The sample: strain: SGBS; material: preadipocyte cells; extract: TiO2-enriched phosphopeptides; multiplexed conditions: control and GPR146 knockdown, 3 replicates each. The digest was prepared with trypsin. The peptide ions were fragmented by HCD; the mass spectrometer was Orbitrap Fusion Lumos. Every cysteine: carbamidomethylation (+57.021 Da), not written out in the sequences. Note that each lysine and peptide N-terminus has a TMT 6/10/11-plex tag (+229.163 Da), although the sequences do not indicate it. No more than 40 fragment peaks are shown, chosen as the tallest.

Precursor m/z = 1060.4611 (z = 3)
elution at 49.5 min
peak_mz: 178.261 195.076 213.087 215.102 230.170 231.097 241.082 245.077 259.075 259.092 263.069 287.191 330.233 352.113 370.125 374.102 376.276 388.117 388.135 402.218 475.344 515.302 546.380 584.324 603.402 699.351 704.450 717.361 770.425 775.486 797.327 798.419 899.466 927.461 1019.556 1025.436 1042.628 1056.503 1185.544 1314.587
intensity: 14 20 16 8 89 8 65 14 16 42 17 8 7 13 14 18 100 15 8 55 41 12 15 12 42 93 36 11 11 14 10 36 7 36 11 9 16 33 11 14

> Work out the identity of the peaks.
376.276: y1 +K; 475.344: y2 +V; 546.380: y3 +A; 603.402: y4 +G; 704.450: y5 +T; 775.486: y6 +A; 1019.556: y8 +DE; 287.191: b1 +G; 402.218: b2 +D; 515.302: b3 +L; 797.327: b5 +S(+79.97)D; 1025.436: b7 +VE; 584.324: b4-H3PO4; 699.351: b5-H3PO4; 798.419: b6-H3PO4; 927.461: b7-H3PO4; 1056.503: b8-H3PO4; 1185.544: b9-H3PO4; 1314.587: b10-H3PO4; 215.102: internal-DV; 231.097: internal-EE-CO; 241.082: internal-EE-H2O; 245.077: internal-DE; 259.092: internal-EE; 263.069: internal-M(+15.99)D; 370.125: internal-EEE-H2O; 388.135: internal-EEE; 230.170: whole tag

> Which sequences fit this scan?
1. GDLS(+79.97)DVEEEEEEEM(+15.99)DVDEATGAVK [0.99]

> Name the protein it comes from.
Paired amphipathic helix protein Sin3a (SIN3A, Q96ST3), residues 829 to 852.

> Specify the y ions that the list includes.
y1, y2, y3, y4, y5, y6 and y8.

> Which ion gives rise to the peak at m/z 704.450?
Peak m/z 704.450 -> y5: the last 5 residues (TGAVK), charge 1+.